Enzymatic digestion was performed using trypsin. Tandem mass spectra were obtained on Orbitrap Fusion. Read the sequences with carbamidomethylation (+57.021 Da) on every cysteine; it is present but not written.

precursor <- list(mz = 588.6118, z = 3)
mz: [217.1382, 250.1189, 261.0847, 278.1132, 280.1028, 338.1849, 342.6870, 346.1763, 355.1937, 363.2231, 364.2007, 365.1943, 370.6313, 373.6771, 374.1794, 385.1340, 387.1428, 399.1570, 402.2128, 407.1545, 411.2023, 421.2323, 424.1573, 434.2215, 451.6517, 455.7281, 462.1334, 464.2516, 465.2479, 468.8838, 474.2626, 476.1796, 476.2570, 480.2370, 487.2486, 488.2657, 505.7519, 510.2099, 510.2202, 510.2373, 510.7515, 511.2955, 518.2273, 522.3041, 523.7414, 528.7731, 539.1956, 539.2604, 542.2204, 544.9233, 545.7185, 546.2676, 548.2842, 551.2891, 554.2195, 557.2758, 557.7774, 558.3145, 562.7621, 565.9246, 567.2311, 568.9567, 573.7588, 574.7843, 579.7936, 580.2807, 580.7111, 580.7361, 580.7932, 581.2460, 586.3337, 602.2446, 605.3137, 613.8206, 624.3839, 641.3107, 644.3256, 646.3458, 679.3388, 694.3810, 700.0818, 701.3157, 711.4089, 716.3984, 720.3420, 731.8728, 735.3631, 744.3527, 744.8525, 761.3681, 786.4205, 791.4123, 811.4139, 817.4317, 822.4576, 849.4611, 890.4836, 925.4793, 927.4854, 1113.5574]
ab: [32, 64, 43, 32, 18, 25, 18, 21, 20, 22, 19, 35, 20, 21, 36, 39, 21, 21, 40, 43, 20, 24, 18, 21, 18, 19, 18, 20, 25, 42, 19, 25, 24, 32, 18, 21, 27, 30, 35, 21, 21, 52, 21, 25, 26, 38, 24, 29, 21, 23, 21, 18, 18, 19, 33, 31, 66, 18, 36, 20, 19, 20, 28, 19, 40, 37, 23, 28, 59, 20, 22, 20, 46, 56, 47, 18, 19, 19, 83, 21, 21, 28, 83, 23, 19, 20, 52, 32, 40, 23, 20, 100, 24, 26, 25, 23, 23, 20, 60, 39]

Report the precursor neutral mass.
1762.814 Da = 3 × (m/z − 1.00728).

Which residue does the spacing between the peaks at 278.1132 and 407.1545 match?
Subtraction gives 129.0413, which matches the residue mass of glutamate (E) (129.0426).

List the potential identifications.
NYEMIGESESINHIK
Assignment confidence: almost certain

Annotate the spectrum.
ion	m/z
a2	250.1189
b2-NH3	261.0847
b2	278.1132
internal INH	365.1943
b3	407.1545
y8-NH3++	455.7281
y8++	464.2516
y4	511.2955
y9++	528.7731
y10-H2O++	548.2842
y10++	557.2758
y11-NH3++	605.3137
y11++	613.8206
y5	624.3839
y12++	679.3388
y6-NH3	694.3810
y6	711.4089
y13-NH3++	735.3631
y7-H2O	822.4576
y8	927.4854
y10	1113.5574

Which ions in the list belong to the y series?
y4, y5, y6, y8, y9, y10, y11 and y12.